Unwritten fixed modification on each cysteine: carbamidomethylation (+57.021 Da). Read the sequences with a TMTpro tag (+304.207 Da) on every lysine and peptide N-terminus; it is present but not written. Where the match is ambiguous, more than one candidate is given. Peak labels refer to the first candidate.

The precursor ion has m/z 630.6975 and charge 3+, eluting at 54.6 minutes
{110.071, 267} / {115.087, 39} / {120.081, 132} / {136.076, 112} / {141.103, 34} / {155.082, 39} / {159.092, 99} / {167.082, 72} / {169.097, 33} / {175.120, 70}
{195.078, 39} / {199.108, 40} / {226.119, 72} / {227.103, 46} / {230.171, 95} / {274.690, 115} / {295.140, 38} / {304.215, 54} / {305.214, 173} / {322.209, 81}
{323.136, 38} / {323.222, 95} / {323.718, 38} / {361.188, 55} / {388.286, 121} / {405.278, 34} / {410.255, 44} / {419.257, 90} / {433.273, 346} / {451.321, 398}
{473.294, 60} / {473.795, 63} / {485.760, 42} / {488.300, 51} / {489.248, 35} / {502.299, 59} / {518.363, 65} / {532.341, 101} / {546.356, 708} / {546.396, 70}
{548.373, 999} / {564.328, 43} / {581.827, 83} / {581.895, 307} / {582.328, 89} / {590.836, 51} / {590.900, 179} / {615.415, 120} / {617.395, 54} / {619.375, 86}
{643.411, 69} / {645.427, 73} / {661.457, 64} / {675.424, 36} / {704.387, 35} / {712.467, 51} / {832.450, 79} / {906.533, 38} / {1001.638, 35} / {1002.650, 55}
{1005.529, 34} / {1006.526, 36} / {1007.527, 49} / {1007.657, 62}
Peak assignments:
y1 451.321
y2 548.373
y2²⁺ 274.690
y3 661.457
b1 433.273
b2 546.356
b3 643.411
b6-H3PO4 906.533
a1 405.278
a2 518.363
a3 615.415
internal PQ 226.119
tag ion 305.214
Top hit: QLPPPS(ph)PQLPK (99%)
PTMs: phosphorylation on S6
Monoisotopic mass: 1889.0673 Da
Intensity explained: 46%
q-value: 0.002
From protein: KN motif and ankyrin repeat domain-containing protein 1 (KANK1, Q14678)
Location: 139-149
Species: Homo sapiens
Order not fixed by the main ion series: P4-Q8

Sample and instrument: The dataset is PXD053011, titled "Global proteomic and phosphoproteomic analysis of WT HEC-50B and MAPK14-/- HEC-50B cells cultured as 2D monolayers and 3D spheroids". Species sampled: Homo sapiens. Recorded for this sample: strain: HEC-50B; material: cells; time: 12 days culture; extract: phosphopeptides (Fe-NTA enrichment); mixed conditions: wild type and MAPK14 knockout, 2D monolayer and 3D spheroid; fraction: 1. enzyme=trypsin. MS/MS on Orbitrap Exploris 480, fragmentation by HCD.